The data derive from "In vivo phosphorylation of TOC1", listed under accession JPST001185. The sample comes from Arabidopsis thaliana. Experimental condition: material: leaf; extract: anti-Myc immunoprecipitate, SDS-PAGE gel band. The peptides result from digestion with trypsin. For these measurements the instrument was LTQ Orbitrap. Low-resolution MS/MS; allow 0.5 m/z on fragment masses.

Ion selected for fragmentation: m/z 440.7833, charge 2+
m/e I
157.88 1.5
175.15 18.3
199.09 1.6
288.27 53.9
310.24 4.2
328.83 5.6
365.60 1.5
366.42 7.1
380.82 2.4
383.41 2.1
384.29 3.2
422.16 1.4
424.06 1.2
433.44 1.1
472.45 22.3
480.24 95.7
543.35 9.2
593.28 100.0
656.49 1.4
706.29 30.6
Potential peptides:
1) [Gln->pyro-Glu]-QIIAALLR - 0.95
Chemical formula: C41H73N11O10
Calculated mass: 879.5542 Da
Precursor error: -2.4 ppm
Explained intensity: 95%
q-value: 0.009
Measured neutral mass: 879.552 Da
Order taken from the database: Q1-I2
Interpreted peaks: 175.15 = y1, 288.27 = y2, 472.45 = y4, 543.35 = y5, 328.83 = y6++, 480.24 = b5, 593.28 = b6, 706.29 = b7, 383.41 = y3-H2O, 384.29 = y3-NH3, 310.24 = a3